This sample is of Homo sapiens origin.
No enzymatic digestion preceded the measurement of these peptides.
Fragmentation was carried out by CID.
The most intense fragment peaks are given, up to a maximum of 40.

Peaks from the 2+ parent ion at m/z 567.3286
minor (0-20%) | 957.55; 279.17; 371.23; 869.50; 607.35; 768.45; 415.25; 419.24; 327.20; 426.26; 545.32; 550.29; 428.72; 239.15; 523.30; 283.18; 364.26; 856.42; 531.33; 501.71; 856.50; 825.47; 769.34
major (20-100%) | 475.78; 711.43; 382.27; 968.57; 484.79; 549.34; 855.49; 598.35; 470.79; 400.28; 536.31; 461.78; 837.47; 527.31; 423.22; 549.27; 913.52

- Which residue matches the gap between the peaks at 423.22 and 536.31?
  The match is leucine or isoleucine (L/I): gap 113.09, residue mass 113.08.

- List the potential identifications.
  ARWLALGSLF
Reliability: 0.99

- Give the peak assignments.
  279.17 y2; 423.22 y4; 536.31 y5; 607.35 y6; 527.31 b4; 598.35 b5; 711.43 b6; 768.45 b7; 855.49 b8; 968.57 b9; 484.79 b9(2+); 837.47 b8-18; 419.24 b8-18(2+); 475.78 b9-18(2+); 371.23 int. LGSL

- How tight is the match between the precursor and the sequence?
  The computed m/z is 567.3269; the error is therefore +2.9 ppm.